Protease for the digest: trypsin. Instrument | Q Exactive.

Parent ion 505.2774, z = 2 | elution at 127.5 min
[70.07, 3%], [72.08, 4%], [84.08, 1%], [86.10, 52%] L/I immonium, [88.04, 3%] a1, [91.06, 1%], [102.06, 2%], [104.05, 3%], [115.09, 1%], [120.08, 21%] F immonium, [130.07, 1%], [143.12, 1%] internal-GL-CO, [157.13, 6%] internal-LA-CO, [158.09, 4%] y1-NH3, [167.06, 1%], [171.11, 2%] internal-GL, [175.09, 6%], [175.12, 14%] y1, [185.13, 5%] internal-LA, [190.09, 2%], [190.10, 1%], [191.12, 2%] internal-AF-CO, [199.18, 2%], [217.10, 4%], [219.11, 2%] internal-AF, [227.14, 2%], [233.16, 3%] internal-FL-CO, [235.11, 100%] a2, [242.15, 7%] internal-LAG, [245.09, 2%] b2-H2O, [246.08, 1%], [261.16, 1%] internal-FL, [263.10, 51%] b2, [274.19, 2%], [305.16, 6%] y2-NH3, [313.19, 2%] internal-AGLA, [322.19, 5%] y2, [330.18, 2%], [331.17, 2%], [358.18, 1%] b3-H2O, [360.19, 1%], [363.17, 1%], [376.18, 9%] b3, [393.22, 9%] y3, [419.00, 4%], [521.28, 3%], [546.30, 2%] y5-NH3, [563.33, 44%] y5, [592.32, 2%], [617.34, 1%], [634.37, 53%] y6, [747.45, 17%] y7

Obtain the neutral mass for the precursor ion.
First m/z − 1.00728, then × 2: 1008.540 Da.

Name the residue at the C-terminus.
Arginine (R).

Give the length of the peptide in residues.
9 residues.

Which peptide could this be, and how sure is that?
DFLAGLAFR (confidence 99%)

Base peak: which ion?
Assignment for m/z 235.11: a2, i.e. the first 2 residues (DF), charge 1+, minus CO.